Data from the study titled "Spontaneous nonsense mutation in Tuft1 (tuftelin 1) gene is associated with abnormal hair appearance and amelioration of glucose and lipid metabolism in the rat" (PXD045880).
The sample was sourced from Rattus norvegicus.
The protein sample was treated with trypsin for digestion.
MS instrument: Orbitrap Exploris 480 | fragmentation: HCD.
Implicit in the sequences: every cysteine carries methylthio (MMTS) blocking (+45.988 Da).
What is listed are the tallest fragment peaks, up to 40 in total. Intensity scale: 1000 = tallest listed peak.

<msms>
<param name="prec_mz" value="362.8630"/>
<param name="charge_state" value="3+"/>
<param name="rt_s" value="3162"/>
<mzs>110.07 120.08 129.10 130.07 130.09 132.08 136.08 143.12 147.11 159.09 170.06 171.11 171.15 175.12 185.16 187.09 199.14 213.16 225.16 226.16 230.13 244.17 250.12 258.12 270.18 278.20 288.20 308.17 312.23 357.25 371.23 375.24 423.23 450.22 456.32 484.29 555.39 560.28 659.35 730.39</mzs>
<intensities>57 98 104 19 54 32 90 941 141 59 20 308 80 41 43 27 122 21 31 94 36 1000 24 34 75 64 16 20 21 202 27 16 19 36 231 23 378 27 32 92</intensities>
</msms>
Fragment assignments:
* 110.07 = immonium H
* 120.08 = immonium F
* 129.10 = y1-H2O
* 130.09 = y1-NH3
* 143.12 = a2
* 147.11 = y1
* 159.09 = immonium W
* 171.11 = b2
* 308.17 = AVH internal
* 423.23 = y3
* 450.22 = y7-NH3 2+
* 560.28 = y4
* 659.35 = y5
* 730.39 = y6
Peptide call: VAWAVHFEK
Estimated probability: 0.99
Modifications: none; Theoretical neutral mass: 1085.5658 Da; Protein: Large subunit GTPase 1 homolog (Lsg1, Q5BJT6); Residues: 223-231; Precursor neutral mass: 1085.567 Da; Residues the ladder does not order: V1-A2, F7-E8
Further peaks fit a co-eluting peptide: GLVVIPK (2+, m/z 363.25): y2 244.17, b3 270.18, y3 357.25, y4 456.32, y5 555.39